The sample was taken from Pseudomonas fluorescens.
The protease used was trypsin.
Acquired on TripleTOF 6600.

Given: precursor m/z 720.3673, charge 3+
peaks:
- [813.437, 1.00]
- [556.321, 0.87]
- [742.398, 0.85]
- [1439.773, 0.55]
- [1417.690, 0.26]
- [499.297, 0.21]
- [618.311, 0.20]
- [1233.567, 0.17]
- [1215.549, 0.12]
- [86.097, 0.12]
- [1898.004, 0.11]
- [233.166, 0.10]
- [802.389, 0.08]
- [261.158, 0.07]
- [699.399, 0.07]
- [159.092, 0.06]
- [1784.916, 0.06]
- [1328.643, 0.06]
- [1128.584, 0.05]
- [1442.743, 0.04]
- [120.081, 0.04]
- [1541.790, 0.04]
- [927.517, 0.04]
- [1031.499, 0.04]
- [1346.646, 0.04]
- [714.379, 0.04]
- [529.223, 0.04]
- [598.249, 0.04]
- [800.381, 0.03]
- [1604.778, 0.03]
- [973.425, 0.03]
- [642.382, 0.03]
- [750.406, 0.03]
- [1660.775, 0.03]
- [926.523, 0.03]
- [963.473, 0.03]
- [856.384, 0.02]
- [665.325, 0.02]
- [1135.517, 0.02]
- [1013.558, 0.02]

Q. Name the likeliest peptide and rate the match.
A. FIVEEPSTQDSIAWGPINR
Estimated probability: 0.99

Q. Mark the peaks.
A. immonium L/I (86.097), immonium F (120.081), immonium W (159.092), a2 (233.166), b2 (261.158), y4 (499.297), internal PSTQD (529.223), y5 (556.321), b5 (618.311), y6 (742.398), b7 (802.389), y7 (813.437), y8 (926.523), y9 (1013.558), b9 (1031.499), y10 (1128.584), b11-H2O (1215.549), b11 (1233.567), b12-H2O (1328.643), b12 (1346.646), b13 (1417.690), y14 (1541.790), b15 (1660.775)
Probable second peptide in the scan: LFLGEEEVKAETLGPVLDAK (3+, m/z 720.06): y6 (642.382), y7 (699.399), y17 (1784.916), y18 (1898.004)